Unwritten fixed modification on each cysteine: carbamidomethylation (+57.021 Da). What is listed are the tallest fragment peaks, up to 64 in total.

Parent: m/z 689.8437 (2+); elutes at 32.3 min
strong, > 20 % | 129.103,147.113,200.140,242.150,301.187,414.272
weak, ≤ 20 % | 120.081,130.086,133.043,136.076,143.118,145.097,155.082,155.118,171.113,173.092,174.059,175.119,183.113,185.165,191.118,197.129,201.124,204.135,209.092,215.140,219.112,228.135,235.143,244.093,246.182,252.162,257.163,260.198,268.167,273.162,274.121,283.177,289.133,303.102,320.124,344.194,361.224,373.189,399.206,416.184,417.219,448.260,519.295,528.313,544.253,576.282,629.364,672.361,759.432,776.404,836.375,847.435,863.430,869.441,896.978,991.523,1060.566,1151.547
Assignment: NICKSCLNELK, probability 0.99
Modifications: only the fixed ones
Calculated monoisotopic mass: 1377.6745 Da
Precursor error: -1.2 ppm
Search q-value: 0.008
Observed mass: 1377.673 Da
Annotated peaks: y1-H2O+ = 129.103 | y1+ = 147.113 | a2+ = 200.140 | y1-NH3+ = 130.086 | y9+ = 1151.547 | y7+ = 863.430 | y2+ = 260.198 | b2+ = 228.135 | y9++ = 576.282 | immonium C(cam) = 133.043 | y8+ = 991.523 | y6+ = 776.404

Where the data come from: The peptides result from digestion with trypsin. These are HCD spectra acquired on Q Exactive.